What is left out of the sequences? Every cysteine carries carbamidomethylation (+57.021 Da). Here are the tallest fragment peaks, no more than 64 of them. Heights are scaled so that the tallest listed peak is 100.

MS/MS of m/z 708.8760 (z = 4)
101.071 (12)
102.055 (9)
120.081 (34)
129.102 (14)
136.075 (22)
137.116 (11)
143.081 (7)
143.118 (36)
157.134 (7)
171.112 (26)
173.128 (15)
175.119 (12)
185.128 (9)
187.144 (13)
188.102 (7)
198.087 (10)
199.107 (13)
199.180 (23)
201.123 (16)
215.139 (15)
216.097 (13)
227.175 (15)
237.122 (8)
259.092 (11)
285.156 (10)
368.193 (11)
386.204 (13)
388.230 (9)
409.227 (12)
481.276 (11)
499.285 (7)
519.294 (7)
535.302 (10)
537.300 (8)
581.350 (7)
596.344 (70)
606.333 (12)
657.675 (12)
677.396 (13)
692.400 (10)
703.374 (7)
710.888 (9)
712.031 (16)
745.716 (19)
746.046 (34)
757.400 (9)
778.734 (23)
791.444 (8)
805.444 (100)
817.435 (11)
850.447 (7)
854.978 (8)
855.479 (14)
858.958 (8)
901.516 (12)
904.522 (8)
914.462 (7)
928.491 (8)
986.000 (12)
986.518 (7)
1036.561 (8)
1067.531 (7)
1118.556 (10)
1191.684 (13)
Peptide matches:
1. GINTLVTYDM[Oxidation]VPEPKIIDAALRACR [0.99]
Share of listed intensity explained: 64%
Cleavages seen: 14 of 24
Ion assignments:
101.071 (12) <?>
102.055 (9) <immonium E>
120.081 (34) <?>
129.102 (14) <?>
136.075 (22) <immonium Y>
137.116 (11) <?>
143.081 (7) <int(AA)>
143.118 (36) <a2>
157.134 (7) <int(AL-CO)>
171.112 (26) <b2>
173.128 (15) <int(VT-CO)>
175.119 (12) <y1>
185.128 (9) <int(AL)>
187.144 (13) <int(TL-CO)>
188.102 (7) <y4 3+>
198.087 (10) <int(NT-H2O)>
199.107 (13) <?>
199.180 (23) <int(II-CO)>
201.123 (16) <int(VT)>
215.139 (15) <int(TL)>
216.097 (13) <int(NT)>
227.175 (15) <int(II)>
237.122 (8) <?>
259.092 (11) <?>
285.156 (10) <b3>
368.193 (11) <b4-H2O>
386.204 (13) <b4>
388.230 (9) <?>
409.227 (12) <y7 2+>
481.276 (11) <b5-H2O>
499.285 (7) <b5>
519.294 (7) <?>
535.302 (10) <?>
537.300 (8) <y14 3+>
581.350 (7) <?>
596.344 (70) <?>
606.333 (12) <?>
657.675 (12) <y17 3+>
677.396 (13) <?>
692.400 (10) <y12 2+>
703.374 (7) <?>
710.888 (9) <?>
712.031 (16) <y18 3+>
745.716 (19) <y19 3+>
746.046 (34) <y19 3+ isotope>
757.400 (9) <?>
778.734 (23) <y20 3+>
791.444 (8) <?>
805.444 (100) <y14 2+>
817.435 (11) <y7>
850.447 (7) <?>
854.978 (8) <y15 2+>
855.479 (14) <y15 2+ isotope>
858.958 (8) <?>
901.516 (12) <?>
904.522 (8) <?>
914.462 (7) <y8-H2O>
928.491 (8) <y16 2+>
986.000 (12) <y17 2+>
986.518 (7) <?>
1036.561 (8) <?>
1067.531 (7) <y18 2+>
1118.556 (10) <?>
1191.684 (13) <?>

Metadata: Species of origin: Homo sapiens. Conditions of this sample: material: prostate tissue (FFPE radical prostatectomy); extract: whole cell protein extract, SAX fractionated; method: Super-SILAC spike-in reference, Q Exactive. The proteins were cleaved with trypsin. The experiment used HCD for fragmentation.